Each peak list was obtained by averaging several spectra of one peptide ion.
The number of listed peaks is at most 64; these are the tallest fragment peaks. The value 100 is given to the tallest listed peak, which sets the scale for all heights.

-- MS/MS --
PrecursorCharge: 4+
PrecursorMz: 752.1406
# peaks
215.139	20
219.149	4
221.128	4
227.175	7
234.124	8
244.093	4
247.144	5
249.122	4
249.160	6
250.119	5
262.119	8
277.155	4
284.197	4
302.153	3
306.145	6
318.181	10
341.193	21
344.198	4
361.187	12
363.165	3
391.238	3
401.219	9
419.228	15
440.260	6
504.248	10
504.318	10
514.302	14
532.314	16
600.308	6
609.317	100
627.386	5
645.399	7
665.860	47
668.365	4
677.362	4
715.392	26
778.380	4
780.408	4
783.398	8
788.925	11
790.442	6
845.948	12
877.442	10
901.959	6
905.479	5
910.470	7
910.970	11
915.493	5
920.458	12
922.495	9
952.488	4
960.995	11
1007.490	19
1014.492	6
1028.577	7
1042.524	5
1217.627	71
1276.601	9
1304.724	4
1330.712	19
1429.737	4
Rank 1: LTFGILYNYTENFVLPLSHDEVVHGK
Probability correct: 0.99
Formula: C141H209N33O40
Calculated monoisotopic mass: 3004.5335 Da
Matched intensity: 90%
Protein match: 1,4-alpha-glucan branching enzyme GlgB (glgB, P07762)
Location: 507-532
Taxon: Escherichia coli
Marked peaks:
mz,ion
215.139,b2
219.149,int FV-CO
221.128,int TF-CO
227.175,int IL
234.124,int NF-CO
244.093,int EN
247.144,int FV
249.122,int TF
249.160,int LY-CO
262.119,int NF
277.155,int LY
284.197,int GIL
306.145,int TFG
318.181,int FGI
341.193,y3
344.198,b3-H2O
361.187,int NFV
391.238,a4
401.219,b4-H2O
419.228,b4
440.260,y4
504.248,y9++
504.318,a5
514.302,b5-H2O
532.314,b5
600.308,y11-H2O++
609.317,y11++
627.386,b6-H2O
645.399,b6
665.860,y12++
715.392,y13++
780.408,y14-NH3++
783.398,y7
788.925,y14++
790.442,b7-H2O
845.948,y15++
901.959,y16-NH3++
905.479,b8-NH3
910.470,y16++
910.970,y16++ M+1
920.458,y8
922.495,b8
952.488,y17-NH3++
960.995,y17++
1007.490,y9
1042.524,y18++
1217.627,y11
1330.712,y12

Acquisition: The biological material was derived from Escherichia coli. Acquired with HCD fragmentation.